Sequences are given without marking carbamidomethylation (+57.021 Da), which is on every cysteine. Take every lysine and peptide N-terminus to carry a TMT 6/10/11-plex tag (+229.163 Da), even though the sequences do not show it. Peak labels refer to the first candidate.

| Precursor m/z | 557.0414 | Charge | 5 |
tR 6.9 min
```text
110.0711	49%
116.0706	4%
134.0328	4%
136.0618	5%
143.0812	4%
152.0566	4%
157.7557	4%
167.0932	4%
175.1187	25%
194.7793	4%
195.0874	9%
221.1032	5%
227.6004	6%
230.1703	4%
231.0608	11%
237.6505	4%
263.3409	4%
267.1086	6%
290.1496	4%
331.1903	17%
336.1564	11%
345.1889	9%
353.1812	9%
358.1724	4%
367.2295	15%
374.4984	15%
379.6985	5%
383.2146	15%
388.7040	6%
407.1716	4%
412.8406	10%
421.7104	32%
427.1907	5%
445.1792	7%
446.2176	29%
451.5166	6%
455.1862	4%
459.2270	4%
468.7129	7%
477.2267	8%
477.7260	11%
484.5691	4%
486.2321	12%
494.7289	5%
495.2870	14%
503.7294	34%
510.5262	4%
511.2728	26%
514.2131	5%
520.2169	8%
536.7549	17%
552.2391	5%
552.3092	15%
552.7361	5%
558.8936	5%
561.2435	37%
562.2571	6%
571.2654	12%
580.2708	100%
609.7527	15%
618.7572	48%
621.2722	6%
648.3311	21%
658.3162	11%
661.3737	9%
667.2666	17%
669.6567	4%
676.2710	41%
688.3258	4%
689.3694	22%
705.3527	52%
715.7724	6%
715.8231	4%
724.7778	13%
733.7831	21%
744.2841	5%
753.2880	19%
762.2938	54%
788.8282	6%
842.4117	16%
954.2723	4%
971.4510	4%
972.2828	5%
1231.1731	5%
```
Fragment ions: 175.1187 -> y1; 383.2146 -> y3; 511.2728 -> y4; 648.3311 -> y5; 705.3527 -> y6; 353.1812 -> y6 2+; 842.4117 -> y7; 421.7104 -> y7 2+; 971.4510 -> y8; 486.2321 -> y8 2+; 536.7549 -> y9 2+; 358.1724 -> y9 3+; 580.2708 -> y10 2+; 658.3162 -> y12 2+; 715.8231 -> y13 2+; 367.2295 -> b1; 495.2870 -> b2; 552.3092 -> b3; 689.3694 -> b4; 345.1889 -> b4 2+; 388.7040 -> b5 2+; 446.2176 -> b6 2+; 503.7294 -> b7 2+; 336.1564 -> b7 3+; 561.2435 -> b8 2+; 374.4984 -> b8 3+; 618.7572 -> b9 2+; 412.8406 -> b9 3+; 676.2710 -> b10 2+; 733.7831 -> b11 2+; 762.2938 -> b12 2+; 688.3258 -> y6-NH3; 477.2267 -> y8-H2O 2+; 571.2654 -> y10-H2O 2+; 379.6985 -> b5-H2O 2+; 494.7289 -> b7-H2O 2+; 552.2391 -> b8-H2O 2+; 552.7361 -> b8-NH3 2+; 609.7527 -> b9-H2O 2+; 667.2666 -> b10-H2O 2+; 724.7778 -> b11-H2O 2+; 753.2880 -> b12-H2O 2+; 661.3737 -> a4; 167.0932 -> GH-CO internal; 195.0874 -> GH internal; 231.0608 -> DD internal; 267.1086 -> EH internal; 455.1862 -> STEH internal; 110.0711 -> H immonium; 230.1703 -> whole tag
Proposed peptide: HQGHSDDDDDDGVSTEHGHQAHR
Estimated confidence: almost certain, 99%
Alternative assignments: none found
Mods: only the fixed ones | Chemical formula: C107[13C]4H162N39[15N]O45 | Precursor mass error: -0.6 ppm | Share of listed intensity explained: 83% | Bonds covered: 21 of 22 | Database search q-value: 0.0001 | Source protein: Histidine-rich calcium-binding protein (Hrc, Q9WVE4) | Organism: Mus musculus | Order not fixed by the main ion series: A21-H22

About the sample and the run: Biological source: Mus musculus. Tissue lysis in RIPA, acetone precipitation, trypsin digestion, TMT11plex labelling, ZIC-HILIC glycopeptide enrichment; Vanquish Neo nanoLC, Orbitrap Exploris 240, DDA stepped HCD. Experimental condition: strain: C57BL/6N; sex: male and female mixed in TMT set. The enzyme used for digestion was trypsin. MS/MS on Orbitrap Exploris 240, fragmentation by HCD.